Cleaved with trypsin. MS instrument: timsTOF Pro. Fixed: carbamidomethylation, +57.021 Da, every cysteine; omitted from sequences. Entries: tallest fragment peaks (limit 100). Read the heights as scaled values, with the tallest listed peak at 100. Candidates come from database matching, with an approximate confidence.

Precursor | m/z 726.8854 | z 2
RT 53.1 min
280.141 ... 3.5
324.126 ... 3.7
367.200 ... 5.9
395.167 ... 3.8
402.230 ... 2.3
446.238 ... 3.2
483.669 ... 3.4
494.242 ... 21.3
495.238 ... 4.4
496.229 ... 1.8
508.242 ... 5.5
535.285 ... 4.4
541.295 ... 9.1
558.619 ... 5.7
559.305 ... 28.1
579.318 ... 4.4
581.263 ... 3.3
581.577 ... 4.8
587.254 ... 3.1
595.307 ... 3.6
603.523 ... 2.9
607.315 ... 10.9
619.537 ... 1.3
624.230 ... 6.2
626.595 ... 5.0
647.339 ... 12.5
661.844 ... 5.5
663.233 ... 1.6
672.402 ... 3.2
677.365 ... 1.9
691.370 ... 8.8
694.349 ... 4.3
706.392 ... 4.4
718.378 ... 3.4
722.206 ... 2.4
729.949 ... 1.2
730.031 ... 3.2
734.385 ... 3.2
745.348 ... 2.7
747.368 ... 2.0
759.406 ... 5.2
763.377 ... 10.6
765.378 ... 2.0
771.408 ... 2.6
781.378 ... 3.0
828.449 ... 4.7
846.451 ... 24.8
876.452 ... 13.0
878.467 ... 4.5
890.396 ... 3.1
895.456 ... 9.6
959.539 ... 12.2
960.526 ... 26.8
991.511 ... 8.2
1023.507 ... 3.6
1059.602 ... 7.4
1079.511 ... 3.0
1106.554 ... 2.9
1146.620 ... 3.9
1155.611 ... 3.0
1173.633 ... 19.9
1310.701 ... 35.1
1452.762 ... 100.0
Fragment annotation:
- y5, 559.305
- y6, 672.402
- y8, 846.451
- y9, 959.539
- y11, 1173.633
- y12, 1310.701
- y13++, 691.370
- b3, 280.141
- b4, 395.167
- b5, 494.242
- b6, 607.315
- b7, 694.349
- b8, 781.378
- b10, 991.511
- b11, 1106.554
- y5-H2O, 541.295
- y8-H2O, 828.449
- y11-H2O, 1155.611
- y12-NH3++, 647.339
- b8-H2O, 763.377
- b9-H2O, 876.452
- parent-NH3++, 718.378
- parent, 1452.762
Top candidate: AAHDVLSSIPDSLK
Assignment confidence: 0.99
Competing matches: n/a
Mods: none
Molecular formula: C63H105N17O22
Precursor mass error: -4.0 ppm
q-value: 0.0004
Precursor neutral mass: 1451.756 Da